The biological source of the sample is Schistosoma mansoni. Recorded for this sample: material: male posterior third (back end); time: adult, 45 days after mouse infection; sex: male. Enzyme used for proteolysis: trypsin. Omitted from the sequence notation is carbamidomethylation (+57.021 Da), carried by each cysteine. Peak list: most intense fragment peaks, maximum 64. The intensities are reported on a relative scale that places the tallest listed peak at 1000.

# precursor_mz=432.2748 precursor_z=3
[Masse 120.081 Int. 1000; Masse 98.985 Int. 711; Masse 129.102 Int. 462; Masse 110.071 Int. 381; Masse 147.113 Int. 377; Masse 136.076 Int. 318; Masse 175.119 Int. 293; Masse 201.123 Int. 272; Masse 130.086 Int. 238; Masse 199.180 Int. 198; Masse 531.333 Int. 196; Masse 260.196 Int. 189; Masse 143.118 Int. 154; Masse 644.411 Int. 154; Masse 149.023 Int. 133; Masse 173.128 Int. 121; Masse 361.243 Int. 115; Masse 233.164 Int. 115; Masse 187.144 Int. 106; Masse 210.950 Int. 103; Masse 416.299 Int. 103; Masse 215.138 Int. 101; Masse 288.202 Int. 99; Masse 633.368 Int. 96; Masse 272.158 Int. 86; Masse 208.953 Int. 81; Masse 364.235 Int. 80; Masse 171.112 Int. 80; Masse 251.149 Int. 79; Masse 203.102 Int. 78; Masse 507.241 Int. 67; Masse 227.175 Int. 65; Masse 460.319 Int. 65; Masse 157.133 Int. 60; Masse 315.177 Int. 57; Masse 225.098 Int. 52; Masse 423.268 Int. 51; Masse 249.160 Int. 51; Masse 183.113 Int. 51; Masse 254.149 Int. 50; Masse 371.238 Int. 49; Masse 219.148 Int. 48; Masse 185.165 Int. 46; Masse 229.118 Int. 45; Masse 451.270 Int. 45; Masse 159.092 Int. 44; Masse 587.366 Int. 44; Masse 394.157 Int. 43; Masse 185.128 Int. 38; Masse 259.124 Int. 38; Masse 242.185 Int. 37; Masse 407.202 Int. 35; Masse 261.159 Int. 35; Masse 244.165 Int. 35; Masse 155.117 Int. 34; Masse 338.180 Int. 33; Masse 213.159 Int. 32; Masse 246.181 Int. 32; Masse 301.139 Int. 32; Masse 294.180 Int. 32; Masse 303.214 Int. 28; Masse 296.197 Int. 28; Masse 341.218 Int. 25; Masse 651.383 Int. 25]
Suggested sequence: LLHSISLAVTLK
Chance of being right: 99%
Calculated monoisotopic mass: 1293.8020 Da
Bonds covered: 8 of 11
Measured neutral mass: 1293.803 Da
Labelled peaks:
129.102,y1-H2O+
110.071,imm. H
147.113,y1+
130.086,y1-NH3+
199.180,a2+
260.196,y2+
361.243,y3+
633.368,b6-H2O+
364.235,b3+
227.175,b2+
460.319,y4+
451.270,b4+
242.185,y2-H2O+
338.180,internal-LHS
651.383,b6+